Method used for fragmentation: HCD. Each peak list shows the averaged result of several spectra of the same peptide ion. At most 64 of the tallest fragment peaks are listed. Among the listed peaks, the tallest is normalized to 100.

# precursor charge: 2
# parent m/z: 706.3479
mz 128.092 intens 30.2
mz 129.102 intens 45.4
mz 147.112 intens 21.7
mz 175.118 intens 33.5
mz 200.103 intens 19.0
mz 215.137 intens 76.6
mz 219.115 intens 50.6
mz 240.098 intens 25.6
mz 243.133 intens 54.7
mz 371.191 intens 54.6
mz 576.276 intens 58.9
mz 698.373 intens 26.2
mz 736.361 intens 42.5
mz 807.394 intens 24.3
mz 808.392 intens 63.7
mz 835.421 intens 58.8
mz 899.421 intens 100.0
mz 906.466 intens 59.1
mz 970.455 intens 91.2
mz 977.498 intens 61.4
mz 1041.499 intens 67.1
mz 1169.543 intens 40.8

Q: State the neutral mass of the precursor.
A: Take the m/z, subtract 1.00728, multiply what remains by 2, and you get 1410.681 Da.

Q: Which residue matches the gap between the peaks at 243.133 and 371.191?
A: Difference 128.058, in line with glutamine (Q) (residue mass 128.059).

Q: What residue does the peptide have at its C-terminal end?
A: R, arginine.

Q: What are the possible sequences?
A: LEQAAYEM(+15.99)TALR
Certainty: high

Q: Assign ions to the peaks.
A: y7 at 899.421, y8 at 970.455, a2 at 215.137, y9 at 1041.499, y9-CH4SO at 977.498, y8-CH4SO at 906.466, y10-H2O²⁺ at 576.276, y7-CH4SO at 835.421, b2 at 243.133, b3 at 371.191, y6 at 736.361, y1 at 175.118, internal QA at 200.103

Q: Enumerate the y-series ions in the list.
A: y1, y6, y7, y8 and y9.

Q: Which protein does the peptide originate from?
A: Probable protein adenylyltransferase Fic (fic, P20605), residues 32 to 43.

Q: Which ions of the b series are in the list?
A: b2 and b3.

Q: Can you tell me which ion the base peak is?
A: The peak at m/z 899.421 is the ion y7, which here means the last 7 residues (YEMTALR), charge 1+.